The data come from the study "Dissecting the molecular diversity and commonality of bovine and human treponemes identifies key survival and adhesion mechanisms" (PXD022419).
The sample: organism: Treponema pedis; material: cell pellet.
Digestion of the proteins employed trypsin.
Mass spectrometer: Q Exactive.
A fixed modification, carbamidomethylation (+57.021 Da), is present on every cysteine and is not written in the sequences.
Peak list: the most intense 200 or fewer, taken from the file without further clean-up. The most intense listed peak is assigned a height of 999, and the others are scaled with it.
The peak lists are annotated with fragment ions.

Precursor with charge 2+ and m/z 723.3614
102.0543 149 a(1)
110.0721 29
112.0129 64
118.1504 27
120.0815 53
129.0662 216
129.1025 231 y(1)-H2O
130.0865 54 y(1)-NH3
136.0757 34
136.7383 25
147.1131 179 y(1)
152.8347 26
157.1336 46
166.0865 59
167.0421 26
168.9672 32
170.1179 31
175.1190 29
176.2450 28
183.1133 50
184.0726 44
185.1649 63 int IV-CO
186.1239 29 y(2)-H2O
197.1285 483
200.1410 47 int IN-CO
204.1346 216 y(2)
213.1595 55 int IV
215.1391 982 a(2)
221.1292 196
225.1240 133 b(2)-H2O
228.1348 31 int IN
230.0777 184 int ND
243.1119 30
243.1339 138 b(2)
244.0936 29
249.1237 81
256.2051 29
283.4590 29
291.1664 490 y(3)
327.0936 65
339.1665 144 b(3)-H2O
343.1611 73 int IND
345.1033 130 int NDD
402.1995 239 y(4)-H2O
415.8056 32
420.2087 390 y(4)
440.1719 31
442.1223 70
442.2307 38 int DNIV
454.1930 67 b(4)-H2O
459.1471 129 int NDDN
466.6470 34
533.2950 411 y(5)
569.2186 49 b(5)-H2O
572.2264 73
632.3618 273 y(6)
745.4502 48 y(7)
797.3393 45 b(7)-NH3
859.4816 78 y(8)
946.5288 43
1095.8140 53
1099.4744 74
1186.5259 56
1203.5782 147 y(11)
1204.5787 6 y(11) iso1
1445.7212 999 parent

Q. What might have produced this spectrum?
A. EINDDNIVLESGK
Reliability: almost certain

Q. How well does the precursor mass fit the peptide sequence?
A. The error is +2.6 ppm, given a calculated m/z of 723.3596.

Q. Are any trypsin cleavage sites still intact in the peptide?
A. Missed sites: 0.

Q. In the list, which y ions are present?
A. y1, y2, y3, y4, y5, y6, y7, y8 and y11.

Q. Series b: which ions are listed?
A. b2.